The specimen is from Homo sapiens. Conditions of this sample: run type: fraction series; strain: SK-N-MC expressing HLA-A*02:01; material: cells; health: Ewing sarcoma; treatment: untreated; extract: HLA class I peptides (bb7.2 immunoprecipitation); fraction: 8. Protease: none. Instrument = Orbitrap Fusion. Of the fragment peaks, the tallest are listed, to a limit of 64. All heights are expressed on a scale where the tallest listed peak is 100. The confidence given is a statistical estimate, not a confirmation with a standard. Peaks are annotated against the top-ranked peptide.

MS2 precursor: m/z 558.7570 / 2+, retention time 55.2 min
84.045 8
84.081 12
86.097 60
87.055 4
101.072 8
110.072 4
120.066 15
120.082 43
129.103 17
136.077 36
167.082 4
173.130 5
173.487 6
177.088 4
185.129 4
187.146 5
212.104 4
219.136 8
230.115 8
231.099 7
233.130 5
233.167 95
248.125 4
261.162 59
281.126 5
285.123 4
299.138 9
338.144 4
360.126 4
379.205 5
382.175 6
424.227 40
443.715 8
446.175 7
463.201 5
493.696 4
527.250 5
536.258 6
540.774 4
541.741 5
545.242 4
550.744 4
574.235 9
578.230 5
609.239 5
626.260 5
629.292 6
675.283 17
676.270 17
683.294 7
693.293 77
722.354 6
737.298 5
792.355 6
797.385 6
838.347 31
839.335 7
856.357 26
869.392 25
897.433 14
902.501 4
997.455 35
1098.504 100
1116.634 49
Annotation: 120.07: y1, 248.13: y2, 693.29: y6, 856.36: y7, 261.16: b2, 424.23: b3, 722.35: b6, 869.39: b7, 997.46: b8, 230.12: y2-H2O, 231.10: y2-NH3, 578.23: y5-H2O, 629.29: y6-CH4SO, 675.28: y6-H2O, 676.27: y6-NH3, 792.36: y7-CH4SO, 838.35: y7-H2O, 839.34: y7-NH3, 233.17: a2, 281.13: internal PSN-H2O, 299.14: internal PSN, 446.18: internal PSNM[Oxidation], 574.24: internal PSNM[Oxidation]Q, 84.05: imm Q-NH3, 86.10: imm L/I, 87.06: imm N, 101.07: imm Q, 120.08: imm F, 136.08: imm Y
Likeliest peptide: FIYPSNM[Oxidation]QT, high, 99%
Mods: oxidation on M7
Molecular formula: C50H73N11O16S
Monoisotopic mass: 1115.4957 Da
Protein's organism: Homo sapiens